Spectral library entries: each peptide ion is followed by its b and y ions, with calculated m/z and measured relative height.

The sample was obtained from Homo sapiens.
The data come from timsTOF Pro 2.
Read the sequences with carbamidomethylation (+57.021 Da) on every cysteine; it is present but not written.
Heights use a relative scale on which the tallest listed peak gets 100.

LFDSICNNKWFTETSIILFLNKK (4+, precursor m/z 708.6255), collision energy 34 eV
275.208=62 "y(2)"
376.187=24 "b(3)"
389.251=11 "y(3)"
438.289=57 "y(7)^2"
463.219=89 "b(4)"
494.831=51 "y(8)^2"
502.335=80 "y(4)"
538.347=13 "y(9)^2"
546.761=64 "b(9)^2"
649.403=56 "y(5)"
703.916=100 "y(12)^2"
762.487=40 "y(6)"
850.376=55 "b(7)"
875.571=13 "y(7)"
934.538=14 "y(15)^2"
988.655=30 "y(8)"
1075.687=55 "y(9)"
1128.596=11 "y(18)^2"
1176.735=23 "y(10)"
1286.167=70 "y(21)^2"
1406.825=60 "y(12)"
1553.894=16 "y(13)"

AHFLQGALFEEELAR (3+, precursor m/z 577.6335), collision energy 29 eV
246.156=29 "y(2)"
356.172=71 "b(3)"
359.240=22 "y(3)"
363.190=49 "b(7)^2"
469.256=15 "b(4)"
488.283=75 "y(4)"
597.314=30 "b(5)"
617.325=45 "y(5)"
654.336=56 "b(6)"
725.373=100 "b(7)"
746.368=14 "y(6)"
838.457=71 "b(8)"
893.436=48 "y(7)"
985.525=33 "b(9)"
1006.520=73 "y(8)"

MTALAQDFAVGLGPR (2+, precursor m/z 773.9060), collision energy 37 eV
272.172=19 "y(2)"
304.133=85 "b(3)"
329.193=36 "y(3)"
417.217=43 "b(4)"
442.277=18 "y(4)"
488.254=31 "b(5)"
499.299=83 "y(5)"
598.367=10 "y(6)"
616.312=12 "b(6)"
669.404=25 "y(7)"
731.339=38 "b(7)"
816.473=21 "y(8)"
878.408=22 "b(8)"
931.500=100 "y(9)"
949.445=22 "b(9)"
1048.513=22 "b(10)"
1059.558=73 "y(10)"
1130.595=77 "y(11)"
1243.679=25 "y(12)"
1314.716=35 "y(13)"
1415.764=24 "y(14)"

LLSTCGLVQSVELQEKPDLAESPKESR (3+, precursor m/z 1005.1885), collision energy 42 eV
227.175=64 "b(2)"
262.151=100 "y(2)"
452.230=31 "y(8)^2"
519.289=61 "y(4)"
575.286=54 "b(5)"
614.812=68 "y(11)^2"
632.307=48 "b(6)"
678.859=57 "y(12)^2"
703.373=57 "y(6)"
743.381=51 "y(13)^2"
745.391=29 "b(7)"
844.460=56 "b(8)"
863.952=11 "y(15)^2"
903.453=14 "y(8)"
972.518=11 "b(9)"
978.008=80 "y(17)^2"
999.514=32 "b(18)^2"
1021.524=32 "y(18)^2"
1085.553=28 "y(19)^2"
1135.087=31 "y(20)^2"
1191.629=13 "y(21)^2"
1220.140=51 "y(22)^2"
1228.617=30 "y(11)"
1287.661=29 "b(12)"
1300.155=26 "y(23)^2"
1350.679=54 "y(24)^2"
1356.712=23 "y(12)"
1394.195=47 "y(25)^2"

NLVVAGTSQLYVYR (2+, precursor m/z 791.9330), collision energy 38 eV
228.134=72 "b(2)"
327.203=94 "b(3)"
338.182=100 "y(2)"
426.271=28 "b(4)"
437.251=78 "y(3)"
497.308=67 "b(5)"
600.314=85 "y(4)"
713.398=47 "y(5)"
928.489=35 "y(7)"
1029.536=14 "y(8)"
1086.558=40 "y(9)"
1146.615=14 "b(11)"
1157.595=44 "y(10)"
1256.663=53 "y(11)"
1355.732=31 "y(12)"

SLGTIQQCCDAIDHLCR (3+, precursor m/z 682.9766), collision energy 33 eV
293.150=91 "y(4)^2"
335.150=63 "y(2)"
359.193=39 "b(4)"
448.234=9 "y(3)"
500.237=66 "y(8)^2"
580.253=20 "y(9)^2"
585.293=41 "y(4)"
660.268=100 "y(10)^2"
700.320=49 "y(5)"
724.297=28 "y(11)^2"
728.394=19 "b(7)"
788.327=45 "y(12)^2"
813.404=11 "y(6)"
844.869=46 "y(13)^2"
884.441=53 "y(7)"
895.393=24 "y(14)^2"
923.903=34 "y(15)^2"
999.468=46 "y(8)"
1159.498=10 "y(9)"
1319.529=9 "y(10)"
1447.588=21 "y(11)"

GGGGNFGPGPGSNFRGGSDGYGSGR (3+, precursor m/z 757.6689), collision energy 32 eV
229.093=57 "b(4)"
343.136=37 "b(5)"
490.204=65 "b(6)"
534.745=34 "y(11)^2"
547.226=52 "b(7)"
596.279=15 "y(6)"
608.279=27 "y(12)^2"
644.279=63 "b(8)"
665.300=22 "y(13)^2"
680.313=28 "b(15)^2"
701.300=13 "b(9)"
708.824=23 "b(16)^2"
737.327=30 "y(15)^2"
737.335=38 "b(17)^2"
785.853=60 "y(16)^2"
814.364=16 "y(17)^2"
838.364=6 "b(19)^2"
855.374=7 "b(11)"
862.890=55 "y(18)^2"
891.401=100 "y(19)^2"
912.381=41 "y(10)"
942.406=23 "b(12)"
964.935=37 "y(20)^2"

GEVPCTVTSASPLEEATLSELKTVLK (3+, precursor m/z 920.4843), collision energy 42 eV
187.071=80 "b(2)"
543.223=31 "b(5)"
588.408=15 "y(5)"
644.271=31 "b(6)"
666.393=80 "y(12)^2"
743.339=36 "b(7)"
835.982=18 "y(15)^2"
879.498=35 "y(16)^2"
915.017=86 "y(17)^2"
917.567=38 "y(8)"
958.533=32 "y(18)^2"
1009.057=84 "y(19)^2"
1030.651=51 "y(9)"
1058.591=34 "y(20)^2"
1109.115=36 "y(21)^2"
1131.698=30 "y(10)"
1189.130=14 "y(22)^2"
1237.657=100 "y(23)^2"
1331.778=20 "y(12)"

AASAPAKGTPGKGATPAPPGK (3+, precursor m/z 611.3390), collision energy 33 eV
301.151=39 "b(4)"
301.187=65 "y(3)"
398.222=92 "y(9)^2"
398.240=100 "y(4)"
539.306=80 "y(12)^2"
566.330=86 "y(6)"
583.320=25 "b(14)^2"
667.377=56 "y(7)"
682.388=77 "y(15)^2"
738.414=15 "y(8)"
755.405=12 "b(9)"
766.433=59 "y(17)^2"
1077.605=26 "y(12)"
1235.674=75 "y(14)"

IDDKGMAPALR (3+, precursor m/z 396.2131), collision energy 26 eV
229.118=73 "b(2)"
288.203=33 "y(2)"
359.240=27 "y(3)"
456.293=100 "y(4)"
527.330=80 "y(5)"
529.262=67 "b(5)"
658.370=19 "y(6)"
715.392=69 "y(7)"

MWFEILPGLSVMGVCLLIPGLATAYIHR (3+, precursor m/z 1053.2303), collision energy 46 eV
318.127=91 "b(2)"
465.195=70 "b(3)"
549.806=91 "y(10)^2"
594.238=19 "b(4)"
707.322=83 "b(5)"
760.410=25 "y(6)"
820.406=92 "b(6)"
1036.063=87 "y(19)^2"
1087.564=100 "b(9)"
1098.605=42 "y(10)"
1169.642=42 "y(22)^2"
1226.184=23 "y(23)^2"

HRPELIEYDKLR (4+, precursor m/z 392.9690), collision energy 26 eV
260.635=38 "b(4)^2"
288.203=32 "y(2)"
294.167=17 "b(2)"
317.177=70 "b(5)^2"
347.698=22 "y(5)^2"
416.298=44 "y(3)"
520.263=100 "b(4)"
531.325=8 "y(4)"
633.347=43 "b(5)"
694.388=22 "y(5)"
746.431=25 "b(6)"
875.473=58 "b(7)"

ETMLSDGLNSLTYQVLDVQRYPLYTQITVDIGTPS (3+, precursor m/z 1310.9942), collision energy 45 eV
304.150=18 "y(3)"
361.172=18 "y(4)"
562.254=100 "b(5)"
589.283=70 "y(6)"
677.281=46 "b(6)"
688.351=68 "y(7)"
1030.542=20 "y(10)"
1400.697=64 "b(24)^2"